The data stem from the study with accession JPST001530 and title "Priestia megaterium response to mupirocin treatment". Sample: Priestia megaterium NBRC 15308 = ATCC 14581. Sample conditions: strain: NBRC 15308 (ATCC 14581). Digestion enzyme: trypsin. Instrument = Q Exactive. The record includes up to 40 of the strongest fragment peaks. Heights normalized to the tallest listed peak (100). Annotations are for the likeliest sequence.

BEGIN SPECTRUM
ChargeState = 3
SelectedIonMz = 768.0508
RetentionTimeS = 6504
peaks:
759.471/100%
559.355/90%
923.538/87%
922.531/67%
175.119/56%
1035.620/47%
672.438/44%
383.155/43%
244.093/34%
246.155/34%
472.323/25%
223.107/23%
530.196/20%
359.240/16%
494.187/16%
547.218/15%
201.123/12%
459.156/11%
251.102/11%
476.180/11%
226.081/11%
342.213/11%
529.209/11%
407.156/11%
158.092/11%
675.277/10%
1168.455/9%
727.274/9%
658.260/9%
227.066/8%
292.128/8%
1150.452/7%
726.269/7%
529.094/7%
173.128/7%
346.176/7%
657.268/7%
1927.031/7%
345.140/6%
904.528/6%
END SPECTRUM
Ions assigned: 175.119 y1 +R, 246.155 y2 +A, 359.240 y3 +L, 472.323 y4 +L, 559.355 y5 +S, 672.438 y6 +L, 759.471 y7 +S, 922.531 y8 +Y, 1035.620 y9 +L, 345.140 b3 +QTD, 476.180 b4 +M, 547.218 b5 +A, 675.277 b6 +Q, 1168.455 b10, 158.092 y1-NH3, 342.213 y3-NH3, 904.528 y8-H2O, 459.156 b4-NH3, 529.209 b5-H2O, 657.268 b6-H2O, 1150.452 b10-H2O, 173.128 int. SL-CO, 201.123 int. SL, 223.107 int. SY-CO, 244.093 int. QD, 251.102 int. SY, 292.128 int. YQ, 407.156 int. YQD, 494.187 int. SYQD
Candidates, best first:
1) QTDMAQSYQDVLYSLSLLAR [fairly high]
2) QDTMAQSYQDVLYSLSLLAR [very low]
Source protein: Uncharacterized protein (BG04_3618, A0A0B6AQL0)
Position in protein: 180-199
Protein's organism: Priestia megaterium
Residues whose order the peaks leave open: Q1-D3, S7-D10